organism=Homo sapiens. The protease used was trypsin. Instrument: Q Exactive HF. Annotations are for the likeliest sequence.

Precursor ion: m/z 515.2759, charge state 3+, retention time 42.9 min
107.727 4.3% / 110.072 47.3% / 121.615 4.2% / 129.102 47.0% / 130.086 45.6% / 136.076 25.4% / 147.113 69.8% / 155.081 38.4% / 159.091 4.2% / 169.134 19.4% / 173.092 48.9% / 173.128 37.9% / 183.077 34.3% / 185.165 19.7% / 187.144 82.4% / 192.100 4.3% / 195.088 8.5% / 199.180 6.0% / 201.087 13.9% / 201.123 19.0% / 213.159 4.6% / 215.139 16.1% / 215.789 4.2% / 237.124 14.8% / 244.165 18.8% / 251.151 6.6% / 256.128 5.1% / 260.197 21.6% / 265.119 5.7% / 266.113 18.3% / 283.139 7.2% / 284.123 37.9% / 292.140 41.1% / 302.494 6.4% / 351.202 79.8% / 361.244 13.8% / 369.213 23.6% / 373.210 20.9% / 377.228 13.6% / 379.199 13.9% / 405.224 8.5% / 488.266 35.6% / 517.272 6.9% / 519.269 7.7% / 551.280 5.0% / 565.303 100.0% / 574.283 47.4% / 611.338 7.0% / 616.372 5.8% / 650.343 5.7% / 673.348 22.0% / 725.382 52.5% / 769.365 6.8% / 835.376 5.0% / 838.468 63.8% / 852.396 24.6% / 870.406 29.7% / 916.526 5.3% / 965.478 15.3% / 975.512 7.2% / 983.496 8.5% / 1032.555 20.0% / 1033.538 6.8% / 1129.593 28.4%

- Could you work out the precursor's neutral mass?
  M = (m/z − 1.00728) × 3 = 1542.806 Da.

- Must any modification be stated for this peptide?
  No, none to report.

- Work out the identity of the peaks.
  147.113: y(1)+
260.197: y(2)+
361.244: y(3)+
611.338: y(5)+
725.382: y(6)+
838.468: y(7)+
488.266: y(8)++
1032.555: y(9)+
1129.593: y(10)+
565.303: y(10)++
201.087: b(2)+
129.102: y(1)-H2O+
130.086: y(1)-NH3+
183.077: b(2)-H2O+
284.123: b(3)-H2O+
551.280: b(6)-H2O+
173.092: a(2)+
155.081: internal PG
187.144: internal TI-CO
195.088: internal GH
215.139: internal TI
237.124: internal YT-CO
251.151: internal HL
265.119: internal YT
292.140: internal PGH
369.213: internal TIPG
405.224: internal IPGH
519.269: internal PGHLN
110.072: imm(H)
136.076: imm(Y)

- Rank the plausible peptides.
  EATIPGHLNSYTIK 0.99

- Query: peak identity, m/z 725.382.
  Peak m/z 725.382 -> y(6)+: the last 6 residues (NSYTIK), charge 1+.

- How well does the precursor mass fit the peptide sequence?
  A theoretical m/z of 515.2753 puts the error at +1.1 ppm.

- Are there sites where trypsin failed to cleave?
  No, none.